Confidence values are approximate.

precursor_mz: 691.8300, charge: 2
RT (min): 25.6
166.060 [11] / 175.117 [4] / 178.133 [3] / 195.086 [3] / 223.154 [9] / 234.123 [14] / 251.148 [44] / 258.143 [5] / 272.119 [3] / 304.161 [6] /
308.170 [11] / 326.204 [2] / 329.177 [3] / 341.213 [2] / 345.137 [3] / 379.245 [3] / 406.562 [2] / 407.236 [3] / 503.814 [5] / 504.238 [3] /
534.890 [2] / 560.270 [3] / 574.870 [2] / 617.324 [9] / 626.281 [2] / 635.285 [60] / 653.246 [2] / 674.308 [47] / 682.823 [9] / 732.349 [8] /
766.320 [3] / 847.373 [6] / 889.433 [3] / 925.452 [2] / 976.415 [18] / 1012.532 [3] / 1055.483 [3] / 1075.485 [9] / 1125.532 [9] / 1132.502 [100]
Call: LHGVEDDIAEER, 99%
PTMs: none | Molecular formula: C57H91N17O23 | Monoisotopic mass: 1381.6474 Da | Explained intensity: 70% | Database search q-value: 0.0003 | Residues the ladder does not order: A9-E10
Identified fragments:
* 175.117 = y1
* 195.086 = int(HG)
* 223.154 = a2
* 251.148 = b2
* 304.161 = y2
* 308.170 = b3
* 379.245 = a4
* 407.236 = b4
* 504.238 = y4
* 617.324 = y5
* 626.281 = y11-H2O++
* 635.285 = y11++
* 682.823 = precursor-H2O++
* 732.349 = y6
* 847.373 = y7
* 976.415 = y8
* 1075.485 = y9
* 1132.502 = y10

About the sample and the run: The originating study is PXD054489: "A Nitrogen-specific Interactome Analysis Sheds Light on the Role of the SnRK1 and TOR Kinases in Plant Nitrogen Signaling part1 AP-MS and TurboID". The sample comes from Arabidopsis thaliana. The study maps nitrogen-dependent interactomes of the SnRK1 and TOR kinase complexes in Arabidopsis PSB-D cell suspension cultures. Bait fusions were analysed by GSrhino affinity purification or TurboID proximity labeling, in triplicate, under 48 h nitrogen starvation or after 1 mM KNO3 repletion (15 min or 1 h), with wild-type or GFP-TurboID negative controls. Sample details: strain: PSB-D cell culture; material: cell suspension culture cells. Proteolytic enzyme: trypsin. Data acquired on Q Exactive.